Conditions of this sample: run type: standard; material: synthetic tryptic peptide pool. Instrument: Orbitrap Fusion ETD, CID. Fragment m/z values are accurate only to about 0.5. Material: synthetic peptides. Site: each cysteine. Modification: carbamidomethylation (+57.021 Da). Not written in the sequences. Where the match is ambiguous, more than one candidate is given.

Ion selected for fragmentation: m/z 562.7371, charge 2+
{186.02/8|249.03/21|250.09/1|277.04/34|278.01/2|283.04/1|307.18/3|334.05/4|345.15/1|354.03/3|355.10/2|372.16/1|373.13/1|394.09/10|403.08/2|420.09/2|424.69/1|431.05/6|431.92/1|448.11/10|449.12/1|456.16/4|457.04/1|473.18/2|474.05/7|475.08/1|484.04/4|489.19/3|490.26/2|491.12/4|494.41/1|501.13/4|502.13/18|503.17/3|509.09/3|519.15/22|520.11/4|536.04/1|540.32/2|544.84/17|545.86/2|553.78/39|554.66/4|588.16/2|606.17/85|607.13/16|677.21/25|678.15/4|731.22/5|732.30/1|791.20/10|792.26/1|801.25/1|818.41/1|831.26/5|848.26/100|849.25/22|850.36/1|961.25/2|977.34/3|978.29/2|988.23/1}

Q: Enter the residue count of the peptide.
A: It has 10 residues.

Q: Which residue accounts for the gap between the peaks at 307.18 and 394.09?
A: Observed 86.91, residue mass 87.03, matched to serine (S).

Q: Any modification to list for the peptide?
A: No, nothing to report.

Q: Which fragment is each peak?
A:
| m/z | ion |
|---|---|
| 307.18 | y2 |
| 394.09 | y3 |
| 509.09 | y4 |
| 606.17 | y5 |
| 677.21 | y6 |
| 791.20 | y7 |
| 848.26 | y8 |
| 977.34 | y9 |
| 489.19 | y9^2 |
| 277.04 | b2 |
| 334.05 | b3 |
| 448.11 | b4 |
| 519.15 | b5 |
| 731.22 | b7 |
| 831.26 | y8-NH3 |
| 431.05 | b4-NH3 |
| 501.13 | b5-H2O |
| 502.13 | b5-NH3 |
| 249.03 | a2 |
| 553.78 | p-H2O^2 |
| 431.92 | b4-NH3 13C |
| 449.12 | b4 13C |
| 503.17 | b5-NH3 13C |
| 520.11 | b5 13C |
| 607.13 | y5 13C |
| 678.15 | y6 13C |
| 732.30 | b7 13C |
| 792.26 | y7 13C |
| 849.25 | y8 13C |

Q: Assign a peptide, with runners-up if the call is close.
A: {"FEGNAPDSCK": "99%"}

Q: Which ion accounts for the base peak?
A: m/z 848.26 is due to y8, that is, the last 8 residues (GNAPDSCK), charge 1+.